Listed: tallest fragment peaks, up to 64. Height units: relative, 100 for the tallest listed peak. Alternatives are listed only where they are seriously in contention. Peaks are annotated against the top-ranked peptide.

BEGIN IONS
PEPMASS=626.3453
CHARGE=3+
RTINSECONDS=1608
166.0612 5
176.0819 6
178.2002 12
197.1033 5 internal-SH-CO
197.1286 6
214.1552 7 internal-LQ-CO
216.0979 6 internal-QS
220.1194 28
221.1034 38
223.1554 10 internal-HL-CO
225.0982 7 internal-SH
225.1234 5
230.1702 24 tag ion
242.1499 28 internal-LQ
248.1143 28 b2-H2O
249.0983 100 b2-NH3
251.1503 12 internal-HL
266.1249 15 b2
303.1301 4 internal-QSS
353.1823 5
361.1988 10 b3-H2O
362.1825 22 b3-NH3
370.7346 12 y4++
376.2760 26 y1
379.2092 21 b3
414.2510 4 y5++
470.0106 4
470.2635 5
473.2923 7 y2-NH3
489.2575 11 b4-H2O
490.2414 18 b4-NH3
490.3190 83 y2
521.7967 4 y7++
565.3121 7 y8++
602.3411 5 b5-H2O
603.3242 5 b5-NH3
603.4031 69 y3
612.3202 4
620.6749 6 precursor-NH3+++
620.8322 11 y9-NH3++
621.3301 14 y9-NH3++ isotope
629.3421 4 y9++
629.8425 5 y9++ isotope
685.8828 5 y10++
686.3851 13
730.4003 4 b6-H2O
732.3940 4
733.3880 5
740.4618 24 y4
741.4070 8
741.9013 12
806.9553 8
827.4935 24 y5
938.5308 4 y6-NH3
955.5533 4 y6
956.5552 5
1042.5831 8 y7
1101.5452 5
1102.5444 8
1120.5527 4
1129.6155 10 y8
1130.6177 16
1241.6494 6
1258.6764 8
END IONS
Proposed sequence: QHLQIQSSQSHLNK(tmt), 99%
Chemical formula: C77[13C]4H134N25[15N]O25 | Mass error: +1.2 ppm | Intensity explained: 75% | Backbone bonds with an ion: 12 of 13 | From protein: Glycine N-acyltransferase (Glyat, Q91XE0) | Precursor neutral mass: 1876.014 Da

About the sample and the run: organism=Mus musculus. Experimental condition: run type: fraction series; material: liver; genotype: Hlcs floxed; time: 24 h fasted; tmt mix: eGFP-injected control and iCre-injected Hlcs liver knockout; fraction: 19. The digestion used trypsin. Data were collected with HCD fragmentation on Orbitrap Fusion Lumos.